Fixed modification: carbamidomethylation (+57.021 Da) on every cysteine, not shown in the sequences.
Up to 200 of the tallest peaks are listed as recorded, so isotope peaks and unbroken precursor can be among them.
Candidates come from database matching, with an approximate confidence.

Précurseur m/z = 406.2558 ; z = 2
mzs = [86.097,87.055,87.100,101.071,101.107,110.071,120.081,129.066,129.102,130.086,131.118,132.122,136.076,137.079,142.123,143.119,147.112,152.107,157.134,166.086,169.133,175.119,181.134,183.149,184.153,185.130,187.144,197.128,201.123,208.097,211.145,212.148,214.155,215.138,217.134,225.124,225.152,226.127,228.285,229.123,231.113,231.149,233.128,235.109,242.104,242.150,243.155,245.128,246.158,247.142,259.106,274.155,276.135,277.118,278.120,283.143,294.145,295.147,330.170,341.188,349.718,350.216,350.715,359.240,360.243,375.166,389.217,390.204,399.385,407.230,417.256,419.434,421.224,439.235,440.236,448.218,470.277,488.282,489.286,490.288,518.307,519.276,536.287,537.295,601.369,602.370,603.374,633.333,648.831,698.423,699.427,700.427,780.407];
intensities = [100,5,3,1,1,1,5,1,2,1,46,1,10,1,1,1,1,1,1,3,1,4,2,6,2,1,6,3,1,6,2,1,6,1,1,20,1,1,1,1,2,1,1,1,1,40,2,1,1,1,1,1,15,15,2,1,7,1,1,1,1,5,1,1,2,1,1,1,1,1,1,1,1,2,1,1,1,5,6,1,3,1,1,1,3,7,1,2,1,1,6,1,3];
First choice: IPIEIAR
Match confidence: 95%
Mods: none | Elemental formula: C37H66N10O10 | Precursor mass error: +0.9 ppm | Share of listed intensity explained: 31% | Bond coverage: 6 of 6 | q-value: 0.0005 | Protein: Chaperonin subunit 6a zeta (692796, Q2F6C3) | Position in protein: 139-145 | Taxon: Bombyx mori | Order not fixed by the main ion series: none
Matched peaks: 86.10 -> immonium L/I, 87.10 -> immonium L/I iso1, 175.12 -> y1, 183.15 -> a2, 211.15 -> b2, 246.16 -> y2, 359.24 -> y3, 470.28 -> y4-18, 488.28 -> y4, 601.37 -> y5, 698.42 -> y6

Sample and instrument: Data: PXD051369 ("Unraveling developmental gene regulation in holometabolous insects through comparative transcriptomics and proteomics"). This sample is of Bombyx mori origin. The sample: material: whole animal; time: egg, freshly laid (white); stage: egg. Peptides were produced with trypsin as the protease. The spectra come from Orbitrap Exploris 480, and fragmentation was by HCD.